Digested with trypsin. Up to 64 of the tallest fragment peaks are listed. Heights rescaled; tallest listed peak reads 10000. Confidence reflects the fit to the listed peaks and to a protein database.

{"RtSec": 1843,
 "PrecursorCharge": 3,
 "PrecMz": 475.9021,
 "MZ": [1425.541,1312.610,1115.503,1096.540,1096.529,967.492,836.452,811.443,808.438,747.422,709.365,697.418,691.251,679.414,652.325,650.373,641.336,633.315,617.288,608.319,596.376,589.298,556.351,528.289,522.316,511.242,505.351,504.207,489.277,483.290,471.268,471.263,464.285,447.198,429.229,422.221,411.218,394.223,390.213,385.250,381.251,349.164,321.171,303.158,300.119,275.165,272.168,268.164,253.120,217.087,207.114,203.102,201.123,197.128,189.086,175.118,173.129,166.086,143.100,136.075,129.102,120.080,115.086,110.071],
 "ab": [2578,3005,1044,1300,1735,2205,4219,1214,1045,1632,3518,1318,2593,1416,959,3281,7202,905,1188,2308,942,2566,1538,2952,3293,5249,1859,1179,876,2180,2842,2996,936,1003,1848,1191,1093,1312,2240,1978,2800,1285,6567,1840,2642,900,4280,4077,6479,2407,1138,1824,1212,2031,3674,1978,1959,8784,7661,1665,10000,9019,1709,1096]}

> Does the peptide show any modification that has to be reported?
Negative.

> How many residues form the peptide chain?
It contains 11 residues.

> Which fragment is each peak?
y1 +R	175.118
y2 +P	272.168
y4 +HL	522.316
y5 +Q	650.373
y6 +W	836.452
y7 +M	967.492
y8 +E	1096.540
y10 +SE	1312.610
b2 +IS	201.123
b10-H2O++	617.288
a2	173.129
imm H	110.071

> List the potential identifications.
ISEEMWQHLPR
Confidence in the match: 0.99

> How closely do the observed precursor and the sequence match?
The calculated m/z equals 475.9030; accordingly, the error equals -1.8 ppm.

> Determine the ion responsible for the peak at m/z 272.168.
Identity of m/z 272.168: y2 - the last 2 residues (PR), charge 1+.